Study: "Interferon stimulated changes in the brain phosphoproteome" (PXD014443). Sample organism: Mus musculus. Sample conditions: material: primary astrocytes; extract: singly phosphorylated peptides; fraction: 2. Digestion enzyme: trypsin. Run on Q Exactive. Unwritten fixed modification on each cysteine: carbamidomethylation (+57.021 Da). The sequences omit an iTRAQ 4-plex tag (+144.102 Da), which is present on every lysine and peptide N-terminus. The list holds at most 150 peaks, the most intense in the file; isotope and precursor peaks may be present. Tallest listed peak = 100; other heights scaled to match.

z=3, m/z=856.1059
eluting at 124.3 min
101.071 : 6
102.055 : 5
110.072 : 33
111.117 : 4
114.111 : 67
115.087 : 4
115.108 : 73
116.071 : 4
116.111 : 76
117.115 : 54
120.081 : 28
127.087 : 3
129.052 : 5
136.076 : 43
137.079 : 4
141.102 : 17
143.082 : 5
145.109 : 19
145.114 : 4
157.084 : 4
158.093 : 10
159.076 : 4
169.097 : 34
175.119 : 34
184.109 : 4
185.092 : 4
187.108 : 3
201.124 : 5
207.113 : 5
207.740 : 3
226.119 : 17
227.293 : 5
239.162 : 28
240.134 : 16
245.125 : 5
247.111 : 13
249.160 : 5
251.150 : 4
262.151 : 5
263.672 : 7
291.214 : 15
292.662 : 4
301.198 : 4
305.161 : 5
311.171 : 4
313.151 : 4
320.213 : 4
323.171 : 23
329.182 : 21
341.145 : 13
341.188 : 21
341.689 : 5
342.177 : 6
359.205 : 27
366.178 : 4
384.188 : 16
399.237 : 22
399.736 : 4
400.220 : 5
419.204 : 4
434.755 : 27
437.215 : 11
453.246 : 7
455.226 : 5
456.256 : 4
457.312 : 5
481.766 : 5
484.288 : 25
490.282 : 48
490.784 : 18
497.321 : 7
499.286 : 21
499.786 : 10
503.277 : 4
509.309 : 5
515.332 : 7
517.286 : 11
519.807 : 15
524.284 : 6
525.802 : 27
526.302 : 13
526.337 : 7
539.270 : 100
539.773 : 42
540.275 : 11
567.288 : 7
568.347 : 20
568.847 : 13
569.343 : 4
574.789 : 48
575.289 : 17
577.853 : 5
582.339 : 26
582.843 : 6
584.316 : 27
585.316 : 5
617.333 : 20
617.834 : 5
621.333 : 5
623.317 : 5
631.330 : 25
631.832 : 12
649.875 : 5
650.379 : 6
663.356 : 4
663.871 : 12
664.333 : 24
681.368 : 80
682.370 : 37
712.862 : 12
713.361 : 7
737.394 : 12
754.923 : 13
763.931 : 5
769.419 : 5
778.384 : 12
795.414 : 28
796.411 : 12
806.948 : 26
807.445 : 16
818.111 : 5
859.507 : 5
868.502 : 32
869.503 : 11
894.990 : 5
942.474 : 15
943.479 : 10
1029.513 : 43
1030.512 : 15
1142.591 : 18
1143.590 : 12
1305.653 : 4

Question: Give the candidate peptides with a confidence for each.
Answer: RRS(+79.97)LPAGDALYLSFNPPQPSR (0.99)

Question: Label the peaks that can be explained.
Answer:
b8++	539.270
y6+	681.368
reporter	116.111
reporter	115.108
reporter	114.111
reporter	117.115
b9++	574.789
b8-H3PO4++	490.282
imm Y	136.076
y9+	1029.513
b8++ isotope	539.773
y6+ isotope	682.370
y1+	175.119
internal PA	169.097
imm F	120.081
y7+	795.414
b9-H3PO4++	525.802
y3+	359.205
y5+	584.316
b10-H3PO4++	582.339
b10++	631.330
internal PPQ	323.171
y6++	341.188
whole tag	145.109
y10+	1142.591
b8-H3PO4++ isotope	490.784
internal PA-CO	141.102
internal PQ	226.119
b9++ isotope	575.289
y9+ isotope	1030.512
y8+	942.474
b9-H3PO4++ isotope	526.302
internal PAGD	341.145
b11++	712.862
y7+ isotope	796.411
b10++ isotope	631.832
y10+ isotope	1143.590
b11-H3PO4++	663.871
y7-NH3+	778.384
b4+	737.394
b8++ 2nd isotope	540.275
internal NPPQ	437.215
y1-NH3+	158.093
y8+ isotope	943.479
b3-H3PO4++	263.672
y5-NH3+	567.288
b3-H3PO4+	526.337
b11++ isotope	713.361
b6++	453.246
b10-H3PO4++ isotope	582.843
imm Q	101.071
y3-NH3+	342.177
y6++ isotope	341.689
b2+	457.312
y2+	262.151
y5+ isotope	585.316
y2-NH3+	245.125
b13-H3PO4++	763.931
internal LS	201.124
y11+	1305.653
y6-H2O+	663.356
b4-H3PO4++	320.213
internal PS	185.092
y5++	292.662
imm Y isotope	137.079
internal QPS	313.151

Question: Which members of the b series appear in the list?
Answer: b2, b4, b6, b8, b9, b10 and b11.

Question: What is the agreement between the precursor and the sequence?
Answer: The error is -0.6 ppm, given a calculated m/z of 856.1064.